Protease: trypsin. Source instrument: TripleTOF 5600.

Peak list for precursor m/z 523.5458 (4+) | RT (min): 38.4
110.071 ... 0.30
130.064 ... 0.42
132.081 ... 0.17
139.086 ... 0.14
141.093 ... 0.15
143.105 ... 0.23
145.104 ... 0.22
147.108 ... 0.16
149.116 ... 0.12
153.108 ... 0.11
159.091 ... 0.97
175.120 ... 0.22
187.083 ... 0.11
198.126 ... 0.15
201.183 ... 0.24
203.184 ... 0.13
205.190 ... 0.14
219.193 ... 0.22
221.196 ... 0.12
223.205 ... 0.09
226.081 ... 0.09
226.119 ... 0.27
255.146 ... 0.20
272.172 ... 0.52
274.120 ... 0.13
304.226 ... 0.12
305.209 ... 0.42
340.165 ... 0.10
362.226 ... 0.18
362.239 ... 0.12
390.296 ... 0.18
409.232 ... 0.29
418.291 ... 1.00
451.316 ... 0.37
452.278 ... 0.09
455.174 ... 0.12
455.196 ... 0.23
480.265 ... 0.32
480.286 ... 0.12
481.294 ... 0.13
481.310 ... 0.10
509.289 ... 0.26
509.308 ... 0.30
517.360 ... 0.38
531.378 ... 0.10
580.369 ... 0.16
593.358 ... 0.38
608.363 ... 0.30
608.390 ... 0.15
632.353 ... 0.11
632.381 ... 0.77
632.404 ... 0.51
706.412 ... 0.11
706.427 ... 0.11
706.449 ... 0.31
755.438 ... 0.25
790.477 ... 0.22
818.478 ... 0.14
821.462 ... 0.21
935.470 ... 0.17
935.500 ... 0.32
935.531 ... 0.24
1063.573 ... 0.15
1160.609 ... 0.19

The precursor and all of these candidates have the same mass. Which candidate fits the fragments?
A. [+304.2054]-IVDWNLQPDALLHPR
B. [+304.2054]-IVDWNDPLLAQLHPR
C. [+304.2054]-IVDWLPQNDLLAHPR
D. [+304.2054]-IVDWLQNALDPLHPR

Answer: C ([+304.2054]-IVDWLPQNDLLAHPR). b and y ions matched in the spectrum: 9 for A, 7 for B, 14 for C and 8 for D.

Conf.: 0.99
Fragment annotation:
Imm-H 110.071
Imm-W 159.091
y1 175.120
internal-PQ 226.119
y2-NH3 255.146
y2 272.172
a1 390.296
y3 409.232
b1 418.291
y4 480.265
b2 517.360
y5 593.358
b3 632.381
y6 706.427
a4 790.477
b4 818.478
y7 821.462
y8 935.500
y9 1063.573
y10 1160.609